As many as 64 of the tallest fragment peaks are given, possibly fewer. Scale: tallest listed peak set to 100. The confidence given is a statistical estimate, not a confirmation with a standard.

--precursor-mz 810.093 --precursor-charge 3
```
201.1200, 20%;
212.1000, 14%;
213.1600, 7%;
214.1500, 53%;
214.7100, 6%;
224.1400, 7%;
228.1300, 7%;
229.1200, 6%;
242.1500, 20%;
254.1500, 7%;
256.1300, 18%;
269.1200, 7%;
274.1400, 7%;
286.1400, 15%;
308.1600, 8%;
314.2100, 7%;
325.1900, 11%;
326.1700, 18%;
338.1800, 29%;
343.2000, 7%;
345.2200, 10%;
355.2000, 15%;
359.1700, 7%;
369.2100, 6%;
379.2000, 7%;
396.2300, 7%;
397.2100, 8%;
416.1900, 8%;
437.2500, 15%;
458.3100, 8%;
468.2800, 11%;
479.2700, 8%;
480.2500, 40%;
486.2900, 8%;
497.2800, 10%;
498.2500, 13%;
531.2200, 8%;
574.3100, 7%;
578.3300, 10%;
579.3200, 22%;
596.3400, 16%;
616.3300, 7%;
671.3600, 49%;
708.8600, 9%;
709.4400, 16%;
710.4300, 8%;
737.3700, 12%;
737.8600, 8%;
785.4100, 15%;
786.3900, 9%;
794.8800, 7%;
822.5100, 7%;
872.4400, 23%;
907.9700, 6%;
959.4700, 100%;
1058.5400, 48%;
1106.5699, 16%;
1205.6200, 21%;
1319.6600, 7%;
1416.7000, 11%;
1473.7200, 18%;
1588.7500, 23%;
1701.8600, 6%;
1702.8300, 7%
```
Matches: {"QITATVLIN(+0.98)GPNFVSSNPHVYR": "almost certain, 99%"}
Calculated mass: 2427.2547 Da | Bond coverage: 17 of 21 | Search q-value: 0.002 | Protein: Bile acid-CoA:amino acid N-acyltransferase (Baat, Q63276) | Organism: Rattus norvegicus | Stretches of unproven order: Q1-I2, A4-V6, Y21-R22
Assignments: 213.1600 (int VL), 224.1400 (b2-H2O), 229.1200 (int IN(+0.98)), 242.1500 (b2), 256.1300 (int TAT-H2O), 274.1400 (int TAT), 286.1400 (int IN(+0.98)G), 314.2100 (int TVL), 325.1900 (b3-H2O), 326.1700 (b3-NH3), 338.1800 (y2), 343.2000 (b3), 359.1700 (int PNF), 396.2300 (b4-H2O), 397.2100 (b4-NH3), 437.2500 (y3), 497.2800 (b5-H2O), 498.2500 (b5-NH3), 574.3100 (y4), 596.3400 (b6-H2O), 671.3600 (y5), 708.8600 (y12++), 737.3700 (y13++), 785.4100 (y6), 794.8800 (y14++), 822.5100 (b8-H2O), 872.4400 (y7), 907.9700 (y16++), 959.4700 (y8), 1058.5400 (y9), 1205.6200 (y10), 1319.6600 (y11), 1416.7000 (y12), 1473.7200 (y13), 1588.7500 (y14), 1701.8600 (y15)

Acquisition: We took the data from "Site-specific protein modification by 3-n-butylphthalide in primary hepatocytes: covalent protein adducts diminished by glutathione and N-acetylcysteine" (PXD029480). Sample species: Rattus norvegicus. Protease for the digest: trypsin. Spectrometer: Q Exactive HF-X.